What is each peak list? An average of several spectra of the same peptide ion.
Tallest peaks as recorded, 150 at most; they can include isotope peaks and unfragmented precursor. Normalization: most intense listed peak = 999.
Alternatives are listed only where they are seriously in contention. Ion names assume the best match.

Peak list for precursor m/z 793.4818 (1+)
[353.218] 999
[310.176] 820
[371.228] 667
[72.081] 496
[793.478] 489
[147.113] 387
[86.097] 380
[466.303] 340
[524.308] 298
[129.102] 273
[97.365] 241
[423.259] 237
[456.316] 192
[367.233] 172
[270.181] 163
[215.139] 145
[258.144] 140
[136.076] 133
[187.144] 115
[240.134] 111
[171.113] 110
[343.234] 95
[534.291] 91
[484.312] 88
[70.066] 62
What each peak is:
147.113,y1 +K
310.176,y2 +Y
423.259,y3 +I
524.308,y4 +T
171.113,b2 +IG
270.181,b3 +V
371.228,b4 +T
484.312,b5 +I
129.102,y1-H2O
353.218,b4-H2O
466.303,b5-H2O
343.234,a4
456.316,a5
793.478,precursor
187.144,TI-CO internal
215.139,TI internal
240.134,GVT-H2O internal
258.144,GVT internal
72.081,imm. V
86.097,imm. L/I
136.076,imm. Y
Top candidate: IGVTIYK
Assignment confidence: firm
PTMs: none
Chemical formula: C38H64N8O10
Calculated monoisotopic mass: 792.4745 Da
Explained intensity: 92%
Species: Escherichia coli

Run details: Species sampled: Escherichia coli. MS2 fragmentation method: HCD.